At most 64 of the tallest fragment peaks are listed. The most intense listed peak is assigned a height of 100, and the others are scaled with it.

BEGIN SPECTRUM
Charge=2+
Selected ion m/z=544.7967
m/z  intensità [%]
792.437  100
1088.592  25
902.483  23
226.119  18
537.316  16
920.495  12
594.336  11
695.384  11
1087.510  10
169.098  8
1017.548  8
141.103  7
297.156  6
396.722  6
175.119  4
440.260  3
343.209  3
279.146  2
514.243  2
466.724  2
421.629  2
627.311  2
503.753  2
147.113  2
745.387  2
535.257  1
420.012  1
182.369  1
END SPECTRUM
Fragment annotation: 141.10 [a2], 169.10 [b2], 175.12 [y1], 226.12 [internal PQ], 279.15 [b3-18], 297.16 [b3], 343.21 [y3], 396.72 [y8^2], 440.26 [y4], 535.26 [b6-17], 537.32 [y5], 594.34 [y6], 695.38 [y7], 792.44 [y8], 902.48 [y9-18], 920.50 [y9], 1017.55 [y10], 1088.59 [parent]
Assignment: APQPTGPPPAR (99%)
Modified residues: none
Formula: C48H77N15O14
Calculated mass: 1087.5774 Da
Precursor mass error: +1.3 ppm
Share of listed intensity explained: 91%
Bond coverage: 9 of 10
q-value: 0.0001
From protein: Eukaryotic translation initiation factor 4 gamma 1 (Eif4g1, Q6NZJ6)
Location: 4-14
Protein's organism: Mus musculus

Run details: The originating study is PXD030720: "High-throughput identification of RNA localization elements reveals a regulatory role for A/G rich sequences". This sample is of Mus musculus origin. Sample details: material: RNA pull-down eluate from differentiated neuronal cell lysate; extract: desthiobiotinylated RNA affinity purification. Protein digestion was performed with trypsin. Note that the instrument was Q Exactive HF. The peak lists were processed by MaxQuant, which moves fragments of known charge to their 1+ m/z.